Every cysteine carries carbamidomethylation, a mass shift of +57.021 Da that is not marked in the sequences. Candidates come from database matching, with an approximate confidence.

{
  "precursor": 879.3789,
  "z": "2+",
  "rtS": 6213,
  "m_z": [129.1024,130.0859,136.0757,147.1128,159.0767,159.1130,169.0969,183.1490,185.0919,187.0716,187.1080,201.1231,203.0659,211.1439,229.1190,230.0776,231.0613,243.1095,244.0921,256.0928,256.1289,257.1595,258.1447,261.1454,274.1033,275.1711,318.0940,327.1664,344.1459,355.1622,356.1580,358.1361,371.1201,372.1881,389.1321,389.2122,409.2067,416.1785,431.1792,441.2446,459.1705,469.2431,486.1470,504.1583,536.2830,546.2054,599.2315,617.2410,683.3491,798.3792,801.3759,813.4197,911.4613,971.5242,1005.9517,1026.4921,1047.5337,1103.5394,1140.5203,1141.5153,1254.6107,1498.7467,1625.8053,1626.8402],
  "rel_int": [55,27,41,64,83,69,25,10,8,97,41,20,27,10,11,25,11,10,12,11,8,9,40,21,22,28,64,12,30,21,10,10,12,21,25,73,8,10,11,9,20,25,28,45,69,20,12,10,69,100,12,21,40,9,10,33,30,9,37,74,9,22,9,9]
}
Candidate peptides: {"DASDDLDDLN[Deamidated]FFNQK": 0.99}
Modifications: deamidation on N10; Elemental formula: C75H108N18O31; Error: +0.3 ppm; Source protein: Eukaryotic translation initiation factor 2 subunit 2 (EIF2S2, P20042); Organism: Homo sapiens; Order taken from the database: D1-A2
Identified fragments: 147.1128 -> y1 | 275.1711 -> y2 | 389.2122 -> y3 | 536.2830 -> y4 | 683.3491 -> y5 | 798.3792 -> y6 | 911.4613 -> y7 | 1026.4921 -> y8 | 1141.5153 -> y9 | 1254.6107 -> y10 | 187.0716 -> b2 | 274.1033 -> b3 | 389.1321 -> b4 | 504.1583 -> b5 | 617.2410 -> b6 | 129.1024 -> y1-H2O | 130.0859 -> y1-NH3 | 257.1595 -> y2-H2O | 258.1447 -> y2-NH3 | 372.1881 -> y3-NH3 | 256.0928 -> b3-H2O | 371.1201 -> b4-H2O | 486.1470 -> b5-H2O | 599.2315 -> b6-H2O | 159.0767 -> a2 | 201.1231 -> internal-DL-CO | 203.0659 -> internal-SD | 229.1190 -> internal-DL | 231.0613 -> internal-DD | 243.1095 -> internal-NQ | 318.0940 -> internal-SDD | 344.1459 -> internal-DDL | 431.1792 -> internal-SDDL | 459.1705 -> internal-DDLD

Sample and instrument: The sample was taken from Homo sapiens. Sample conditions: material: erythroid cells differentiated from umbilical cord blood; fraction: SCX fraction 2; method: label-free, Q Exactive. The protein sample was treated with trypsin for digestion. Fragmentation used: HCD.